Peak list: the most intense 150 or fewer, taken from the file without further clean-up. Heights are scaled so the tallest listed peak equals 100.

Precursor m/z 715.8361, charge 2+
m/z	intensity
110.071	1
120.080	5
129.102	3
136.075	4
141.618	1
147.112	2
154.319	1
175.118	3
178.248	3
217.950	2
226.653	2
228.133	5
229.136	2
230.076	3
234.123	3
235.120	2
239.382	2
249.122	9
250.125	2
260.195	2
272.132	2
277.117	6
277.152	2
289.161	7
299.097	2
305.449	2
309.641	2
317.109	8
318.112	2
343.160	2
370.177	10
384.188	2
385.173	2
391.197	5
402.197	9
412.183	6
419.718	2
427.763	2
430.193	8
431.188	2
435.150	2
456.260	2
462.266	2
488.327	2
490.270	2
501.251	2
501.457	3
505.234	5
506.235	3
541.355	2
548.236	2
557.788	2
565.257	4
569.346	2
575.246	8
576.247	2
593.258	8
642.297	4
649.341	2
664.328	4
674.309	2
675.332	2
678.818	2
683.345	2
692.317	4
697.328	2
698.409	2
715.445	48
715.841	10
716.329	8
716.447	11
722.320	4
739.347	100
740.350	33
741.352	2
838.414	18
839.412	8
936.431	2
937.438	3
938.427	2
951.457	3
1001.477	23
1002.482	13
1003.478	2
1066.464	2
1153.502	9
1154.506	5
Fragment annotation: Imm-H (110.07), Imm-Y (136.08), y1 (175.12), internal GGL (228.13), internal DGG (230.08), internal PH (235.12), y2-NH3 (272.13), internal LY (277.15), y2 (289.16), b4-H2O (299.10), b4 (317.11), b4 iso1 (318.11), internal DGGL (343.16), y6++ (370.18), internal GGLY (391.20), a5 (402.20), b5-H2O (412.18), y7++ (419.72), b5 (430.19), y8++ (501.25), y4 (505.23), y4 iso1 (506.24), y9++ (557.79), a6 (565.26), b6-H2O (575.25), b6-H2O iso1 (576.25), b6 (593.26), y5 (642.30), a7 (664.33), b7-H2O (674.31), b7 (692.32), parent++ (715.84), y6-NH3 (722.32), y6 (739.35), y6 iso1 (740.35), y6 iso2 (741.35), y7 (838.41), y7 iso1 (839.41), y8 (1001.48), y8 iso1 (1002.48), y8 iso2 (1003.48)
Candidate: SDGGLYVPHSENR (almost certain)
Elemental formula: C60H91N19O22
Calculated monoisotopic mass: 1429.6586 Da
Precursor error: -0.7 ppm
Matched intensity: 66%
Bonds covered: 8 of 12
Measured neutral mass: 1429.658 Da
Termini: one end was not made by the enzyme
Order not shown by the fragments: S1-G4, S10-E11

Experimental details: Enzyme used for proteolysis: trypsin. Fragmentation used: HCD.